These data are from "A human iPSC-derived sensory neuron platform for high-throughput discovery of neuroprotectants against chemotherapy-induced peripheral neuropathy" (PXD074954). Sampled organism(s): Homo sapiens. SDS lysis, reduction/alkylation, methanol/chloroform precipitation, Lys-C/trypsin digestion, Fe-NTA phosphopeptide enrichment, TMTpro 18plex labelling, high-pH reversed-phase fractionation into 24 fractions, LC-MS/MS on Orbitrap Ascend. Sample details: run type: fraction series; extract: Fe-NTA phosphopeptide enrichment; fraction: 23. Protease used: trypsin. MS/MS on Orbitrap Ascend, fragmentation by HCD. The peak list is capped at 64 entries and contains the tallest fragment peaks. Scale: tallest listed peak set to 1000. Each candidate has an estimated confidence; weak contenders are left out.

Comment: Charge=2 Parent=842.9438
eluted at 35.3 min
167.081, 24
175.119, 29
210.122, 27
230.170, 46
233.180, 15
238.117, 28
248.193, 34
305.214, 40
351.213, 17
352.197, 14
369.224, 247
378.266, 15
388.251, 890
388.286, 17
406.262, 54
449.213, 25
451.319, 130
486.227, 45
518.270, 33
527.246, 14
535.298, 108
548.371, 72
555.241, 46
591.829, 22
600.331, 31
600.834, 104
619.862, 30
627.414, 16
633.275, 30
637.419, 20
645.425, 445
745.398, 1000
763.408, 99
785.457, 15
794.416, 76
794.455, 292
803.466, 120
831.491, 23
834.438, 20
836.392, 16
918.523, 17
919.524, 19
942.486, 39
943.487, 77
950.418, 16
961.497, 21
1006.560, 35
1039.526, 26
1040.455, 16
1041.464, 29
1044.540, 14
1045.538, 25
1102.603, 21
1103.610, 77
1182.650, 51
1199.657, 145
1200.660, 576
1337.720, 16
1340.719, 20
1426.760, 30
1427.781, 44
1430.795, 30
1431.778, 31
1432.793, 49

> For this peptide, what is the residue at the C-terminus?
Lysine, symbol K.

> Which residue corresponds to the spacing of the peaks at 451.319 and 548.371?
The separation is 97.052, consistent with proline (P) at residue mass 97.053.

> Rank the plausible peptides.
[TMTpro]-T[Phospho]PPSSGEPPK[TMTpro], probability 0.99

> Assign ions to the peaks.
645.425 is y3, 1199.657 is y9, 451.319 is y1, 548.371 is y2, 486.227 is b1, 305.214 is whole tag, 942.486 is b7-H3PO4, 600.331 is y9++, 1039.526 is b8-H3PO4, 831.491 is y5, 1102.603 is y8, 919.524 is y6 isotope, 918.523 is y6, 1040.455 is b7, 836.392 is b5-H2O, 627.414 is y3-H2O

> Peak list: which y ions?
y1, y2, y3, y5, y6, y8 and y9.

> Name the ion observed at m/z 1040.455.
The ion b7 gives the peak at m/z 1040.455; it corresponds to the first 7 residues (TPPSSGE), charge 1+.

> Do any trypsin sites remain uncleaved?
No, none.

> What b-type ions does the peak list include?
b1 and b7.